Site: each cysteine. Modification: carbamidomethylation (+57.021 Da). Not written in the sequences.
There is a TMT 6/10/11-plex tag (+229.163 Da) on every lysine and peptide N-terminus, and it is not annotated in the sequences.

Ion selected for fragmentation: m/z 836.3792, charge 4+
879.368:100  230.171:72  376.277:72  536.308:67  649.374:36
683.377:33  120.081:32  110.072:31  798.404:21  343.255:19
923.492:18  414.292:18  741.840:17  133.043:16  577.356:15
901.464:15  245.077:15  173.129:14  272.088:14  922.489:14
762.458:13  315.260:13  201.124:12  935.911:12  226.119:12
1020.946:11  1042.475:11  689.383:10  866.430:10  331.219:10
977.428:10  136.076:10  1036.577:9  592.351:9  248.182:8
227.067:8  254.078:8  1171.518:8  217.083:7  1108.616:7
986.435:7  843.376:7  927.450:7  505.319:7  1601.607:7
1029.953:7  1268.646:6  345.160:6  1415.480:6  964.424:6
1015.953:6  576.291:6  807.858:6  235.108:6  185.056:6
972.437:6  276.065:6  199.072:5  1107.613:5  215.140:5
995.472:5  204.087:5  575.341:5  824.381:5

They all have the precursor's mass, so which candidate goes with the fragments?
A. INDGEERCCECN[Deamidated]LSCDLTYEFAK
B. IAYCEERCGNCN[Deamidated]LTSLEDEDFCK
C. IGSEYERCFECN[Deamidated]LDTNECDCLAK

(B)

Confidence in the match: very likely
Other possibilities: IAYCEERCGN[Deamidated]CNLTSLEDEDFCK [long shot]
Fragment annotation (top candidate): {"y1 +K": 376.277, "y2 +C": 536.308, "y3 +F": 683.377, "y4 +D": 798.404, "y5 +E": 927.450, "y6 +D": 1042.475, "y7 +E": 1171.518, "b1 +I": 343.255, "b2 +A": 414.292, "b3 +Y": 577.356, "b5 +CE": 866.430, "b6 +E": 995.472, "b7²⁺ +R": 576.291, "b10²⁺ +CGN": 741.840, "b12²⁺ +CN[Deamidated]": 879.368, "b13²⁺ +L": 935.911, "b14²⁺ +T": 986.435, "b15²⁺ +S": 1029.953, "b15-H2O²⁺": 1020.946, "a1": 315.260, "internal-SL-CO": 173.129, "internal-SL": 201.124, "internal-LT": 215.140, "internal-ED-CO": 217.083, "internal-ED-H2O": 227.067, "internal-AY": 235.108, "internal-ED": 245.077, "internal-CN[Deamidated]": 276.065, "immonium F": 120.081, "immonium C(cam)": 133.043, "immonium Y": 136.076, "tag ion": 230.171}